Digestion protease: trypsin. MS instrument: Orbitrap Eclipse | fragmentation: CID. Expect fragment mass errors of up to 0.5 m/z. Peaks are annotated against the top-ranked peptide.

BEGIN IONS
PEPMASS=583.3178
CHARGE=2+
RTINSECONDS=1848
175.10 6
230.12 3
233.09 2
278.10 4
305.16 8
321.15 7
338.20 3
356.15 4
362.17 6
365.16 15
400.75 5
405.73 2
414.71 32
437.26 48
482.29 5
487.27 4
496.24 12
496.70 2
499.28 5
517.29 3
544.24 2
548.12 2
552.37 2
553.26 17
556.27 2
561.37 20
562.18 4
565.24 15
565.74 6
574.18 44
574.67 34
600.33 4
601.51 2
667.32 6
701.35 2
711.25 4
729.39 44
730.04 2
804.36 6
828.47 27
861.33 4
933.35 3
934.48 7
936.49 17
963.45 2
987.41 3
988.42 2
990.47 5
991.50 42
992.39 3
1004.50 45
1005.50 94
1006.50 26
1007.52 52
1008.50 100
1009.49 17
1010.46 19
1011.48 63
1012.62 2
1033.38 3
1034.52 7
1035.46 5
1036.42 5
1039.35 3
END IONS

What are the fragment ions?
mz,ion
175.10,y_1 +R
338.20,y_2 +Y
437.26,y_3 +V
667.32,y_5 +TE
804.36,y_6 +H
362.17,b_1 +(tmtpro)-G
499.28,b_2 +H
600.33,b_3 +T
729.39,b_4 +E
365.16,b_4(2+)
828.47,b_5 +V
414.71,b_5(2+)
991.50,b_6 +Y
496.24,b_6(2+)
321.15,y_2-NH3
711.25,b_4-H2O
701.35,a_4
574.18,precursor-H2O(2+)
601.51,b_3 iso1
992.39,b_6 iso1

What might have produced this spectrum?
(tmtpro)-GHTEVYR
Confidence in the match: very strong, 99%

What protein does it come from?
Nitrogen regulatory protein P-II (KY5_5768, A0A291QGZ7), residues 41 to 47 (other genes whose proteins hold it: 1).

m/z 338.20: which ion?
m/z 338.20 corresponds to y_2, i.e. the last 2 residues (YR), charge 1+.

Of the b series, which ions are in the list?
b1, b2, b3, b4, b5 and b6.

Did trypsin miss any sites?
No missed sites.